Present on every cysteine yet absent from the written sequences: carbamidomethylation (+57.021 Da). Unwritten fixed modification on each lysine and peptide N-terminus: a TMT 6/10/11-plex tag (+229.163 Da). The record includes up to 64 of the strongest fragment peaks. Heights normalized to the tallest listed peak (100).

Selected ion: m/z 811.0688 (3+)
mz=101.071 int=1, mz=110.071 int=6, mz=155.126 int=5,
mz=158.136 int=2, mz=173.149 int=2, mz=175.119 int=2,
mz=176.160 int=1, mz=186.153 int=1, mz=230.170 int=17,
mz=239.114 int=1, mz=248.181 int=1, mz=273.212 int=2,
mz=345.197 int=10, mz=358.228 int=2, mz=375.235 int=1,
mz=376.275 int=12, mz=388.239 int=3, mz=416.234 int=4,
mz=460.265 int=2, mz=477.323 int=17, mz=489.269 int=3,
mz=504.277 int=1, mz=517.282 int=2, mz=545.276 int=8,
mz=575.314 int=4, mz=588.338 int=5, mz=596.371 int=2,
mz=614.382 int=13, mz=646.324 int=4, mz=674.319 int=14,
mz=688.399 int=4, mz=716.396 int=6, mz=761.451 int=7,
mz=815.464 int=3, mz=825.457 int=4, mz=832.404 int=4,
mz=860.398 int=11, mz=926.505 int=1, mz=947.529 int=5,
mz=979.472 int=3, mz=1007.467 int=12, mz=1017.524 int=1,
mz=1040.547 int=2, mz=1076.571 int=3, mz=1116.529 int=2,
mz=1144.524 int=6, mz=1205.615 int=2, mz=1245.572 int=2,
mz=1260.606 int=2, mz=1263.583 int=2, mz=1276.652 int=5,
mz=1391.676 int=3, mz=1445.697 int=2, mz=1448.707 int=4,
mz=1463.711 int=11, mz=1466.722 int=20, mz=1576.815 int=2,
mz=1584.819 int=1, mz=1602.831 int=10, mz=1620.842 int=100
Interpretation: QMVQVSDQDMNTHLAEISR
Estimated probability: 0.90
Elemental formula: C97[13C]4H168N29[15N]O35S2; Monoisotopic mass: 2430.1834 Da; Precursor error: +0.5 ppm; Taxon: Homo sapiens; Order taken from the database: S6-D7, Q8-D9, I17-S18
Fragment assignments: 175.12 (y1), 375.24 (y3), 504.28 (y4), 575.31 (y5), 688.40 (y6), 825.46 (y7), 926.51 (y8), 1040.55 (y9), 358.23 (b1), 489.27 (b2), 588.34 (b3), 716.40 (b4), 815.46 (b5), 1017.52 (b7), 1260.61 (b9), 101.07 (Imm-Q), 110.07 (Imm-H), 230.17 (whole tag)

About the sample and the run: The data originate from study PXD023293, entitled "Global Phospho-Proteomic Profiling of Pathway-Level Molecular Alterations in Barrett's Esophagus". The sample analysed here came from Homo sapiens. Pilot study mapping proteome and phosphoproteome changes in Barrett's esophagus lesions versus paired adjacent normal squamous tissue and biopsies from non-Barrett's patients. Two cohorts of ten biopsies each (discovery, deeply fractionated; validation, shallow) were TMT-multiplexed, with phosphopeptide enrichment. Experimental condition: material: esophageal biopsy; multiplexed: Barrett's esophagus, paired adjacent normal and non-Barrett's control biopsies. Proteolysis was carried out with trypsin. Mass spectrometer used: Q Exactive HF-X. Fragment peaks have been charge-reduced to 1+ wherever their charge could be determined.